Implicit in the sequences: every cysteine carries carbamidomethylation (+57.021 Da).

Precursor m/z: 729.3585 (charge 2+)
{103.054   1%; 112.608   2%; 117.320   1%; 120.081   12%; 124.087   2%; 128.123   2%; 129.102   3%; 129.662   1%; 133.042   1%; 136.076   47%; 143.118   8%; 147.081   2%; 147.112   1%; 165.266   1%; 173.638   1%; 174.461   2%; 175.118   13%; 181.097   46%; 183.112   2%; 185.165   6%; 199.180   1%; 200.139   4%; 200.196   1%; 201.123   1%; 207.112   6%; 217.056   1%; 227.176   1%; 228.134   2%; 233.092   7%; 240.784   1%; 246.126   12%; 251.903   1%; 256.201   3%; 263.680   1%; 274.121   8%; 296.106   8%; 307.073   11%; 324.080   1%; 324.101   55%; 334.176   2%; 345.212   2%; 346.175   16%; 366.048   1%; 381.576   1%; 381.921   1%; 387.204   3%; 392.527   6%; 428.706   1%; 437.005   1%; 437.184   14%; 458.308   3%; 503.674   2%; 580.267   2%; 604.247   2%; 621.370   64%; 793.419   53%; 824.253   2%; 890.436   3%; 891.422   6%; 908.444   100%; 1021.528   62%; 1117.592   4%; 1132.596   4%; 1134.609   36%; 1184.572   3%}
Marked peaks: y1 +R = 175.118 | y4 +GII = 458.308 | y5 +Y = 621.370 | y7 +GD = 793.419 | y8 +N[Deamidated] = 908.444 | y9 +L = 1021.528 | y10 +L = 1134.609 | b2 +YC = 324.101 | b3 +L = 437.184 | y8-H2O = 890.436 | y8-NH3 = 891.422 | y10-NH3 = 1117.592 | a2 = 296.106 | internal-LL-CO = 199.180 | internal-LL = 227.176 | internal-CL-CO = 246.126 | internal-CL = 274.121 | internal-YGI = 334.176 | internal-CLL = 387.204 | immonium C(cam) = 133.042 | immonium Y = 136.076
Leading candidate: YCLLN[Deamidated]GDYGIIR
P(correct): 99%
Next best: -
Error: +0.3 ppm
Intensity explained: 73%
Cleavages seen: 7 of 11
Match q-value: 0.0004
Protein: Coatomer subunit alpha (A0A5K4F234)
Organism: Schistosoma mansoni
Measured neutral mass: 1456.702 Da

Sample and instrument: Sample organism: Schistosoma mansoni. Proteolytic enzyme: trypsin. Instrument of acquisition: Q Exactive HF.